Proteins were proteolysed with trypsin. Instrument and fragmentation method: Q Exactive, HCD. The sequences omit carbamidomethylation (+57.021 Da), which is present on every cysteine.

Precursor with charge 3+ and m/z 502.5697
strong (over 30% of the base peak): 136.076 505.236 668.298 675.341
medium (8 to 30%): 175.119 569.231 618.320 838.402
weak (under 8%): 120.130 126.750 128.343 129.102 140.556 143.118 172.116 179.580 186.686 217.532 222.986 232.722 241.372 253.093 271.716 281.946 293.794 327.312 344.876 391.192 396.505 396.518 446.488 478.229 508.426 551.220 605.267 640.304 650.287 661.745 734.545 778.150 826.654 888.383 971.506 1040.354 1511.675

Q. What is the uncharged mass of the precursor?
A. 1504.687 Da, i.e. (m/z − 1.00728) × 3.

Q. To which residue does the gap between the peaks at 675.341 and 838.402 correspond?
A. The peaks are 163.061 apart, matching tyrosine (Y) with residue mass 163.063.

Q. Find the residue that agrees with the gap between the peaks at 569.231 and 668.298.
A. Subtraction gives 99.067, which matches the residue mass of valine (V) (99.068).

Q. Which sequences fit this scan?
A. DHGTTGVYGLNTDR (prob. 0.99)

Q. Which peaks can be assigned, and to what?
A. Imm-Y (136.076); y1 (175.119); b2 (253.093); y3 (391.192); y4 (505.236); b6-H2O (551.220); b6 (569.231); y5 (618.320); a7 (640.304); b7-H2O (650.287); b7 (668.298); y6 (675.341); y7 (838.402); b9 (888.383)

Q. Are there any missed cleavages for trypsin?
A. Missed sites: 0.

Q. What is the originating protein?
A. Dehydrin (LEA-2-D11, A1KR24), residues 98 to 111 (not unique: other genes encoding it, 2).

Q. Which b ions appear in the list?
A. b2, b6, b7 and b9.

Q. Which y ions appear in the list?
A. y1, y3, y4, y5, y6 and y7.